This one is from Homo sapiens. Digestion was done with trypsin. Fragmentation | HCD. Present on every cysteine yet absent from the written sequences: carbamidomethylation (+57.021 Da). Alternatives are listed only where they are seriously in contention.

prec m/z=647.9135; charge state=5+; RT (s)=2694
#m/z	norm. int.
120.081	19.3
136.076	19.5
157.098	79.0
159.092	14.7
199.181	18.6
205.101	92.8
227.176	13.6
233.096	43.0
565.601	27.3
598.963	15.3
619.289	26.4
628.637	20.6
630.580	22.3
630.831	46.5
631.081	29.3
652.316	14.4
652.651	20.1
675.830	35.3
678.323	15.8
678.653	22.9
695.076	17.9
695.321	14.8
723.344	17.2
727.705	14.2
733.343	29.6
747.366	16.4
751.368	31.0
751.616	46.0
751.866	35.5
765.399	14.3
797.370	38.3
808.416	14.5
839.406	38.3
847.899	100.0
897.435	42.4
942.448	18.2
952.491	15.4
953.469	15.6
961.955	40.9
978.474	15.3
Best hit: TMLITHMQDLQEVTQDLHYENFRSER as its M+1 isotope
Assignment confidence: strong
Close rivals: none in contention
Molecular formula: C138H216N40O46S2
Theoretical neutral mass: 3233.5234 Da
Share of listed intensity explained: 48%
From protein: Septin-2 (SEPTIN2, Q15019)
Protein's organism: Homo sapiens
Residues the ladder does not order: T1-M2, L3-Q11, H18-E20, N21-R26
Assigned peaks:
120.081,imm. F
136.076,imm. Y
199.181,int LI-CO
205.101,a2
227.176,int LI
233.096,b2
565.601,y13+++
619.289,y9++
675.830,y10++
733.343,y11++
797.370,y12++
808.416,y6
847.899,y13++
897.435,y14++
961.955,y15++